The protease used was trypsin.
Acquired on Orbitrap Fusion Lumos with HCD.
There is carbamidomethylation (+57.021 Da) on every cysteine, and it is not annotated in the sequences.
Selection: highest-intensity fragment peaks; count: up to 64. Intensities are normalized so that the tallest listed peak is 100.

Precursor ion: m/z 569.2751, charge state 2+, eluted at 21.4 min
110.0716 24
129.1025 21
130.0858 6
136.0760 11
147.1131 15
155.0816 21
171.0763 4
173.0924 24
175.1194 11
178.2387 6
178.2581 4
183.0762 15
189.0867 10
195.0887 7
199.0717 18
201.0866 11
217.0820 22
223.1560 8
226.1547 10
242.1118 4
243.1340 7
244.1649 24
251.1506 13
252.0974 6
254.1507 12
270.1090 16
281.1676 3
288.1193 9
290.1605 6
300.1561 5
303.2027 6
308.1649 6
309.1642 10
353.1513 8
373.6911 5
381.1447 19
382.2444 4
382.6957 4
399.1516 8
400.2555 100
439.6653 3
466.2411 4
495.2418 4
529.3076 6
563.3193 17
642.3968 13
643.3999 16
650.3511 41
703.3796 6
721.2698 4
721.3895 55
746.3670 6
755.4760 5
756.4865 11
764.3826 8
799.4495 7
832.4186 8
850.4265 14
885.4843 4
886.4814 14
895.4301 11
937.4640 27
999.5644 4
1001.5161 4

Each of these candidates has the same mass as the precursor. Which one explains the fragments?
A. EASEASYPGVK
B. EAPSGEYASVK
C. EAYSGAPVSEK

A, EASEASYPGVK.

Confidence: 99%
Peak assignments: y(1)+ +K = 147.1131, y(3)+ +GV = 303.2027, y(4)+ +P = 400.2555, y(5)+ +Y = 563.3193, y(6)+ +S = 650.3511, y(7)+ +A = 721.3895, y(8)+ +E = 850.4265, y(9)+ +S = 937.4640, b(2)+ +EA = 201.0866, b(3)+ +S = 288.1193, y(1)-H2O+ = 129.1025, y(1)-NH3+ = 130.0858, y(4)-H2O+ = 382.2444, y(7)-H2O+ = 703.3796, y(8)-H2O+ = 832.4186, b(2)-H2O+ = 183.0762, b(3)-H2O+ = 270.1090, b(4)-H2O+ = 399.1516, a(2)+ = 173.0924, PG internal = 155.0816, SE-CO internal = 189.0867, SE-H2O internal = 199.0717, SE internal = 217.0820, PGV internal = 254.1507, imm. Y = 136.0760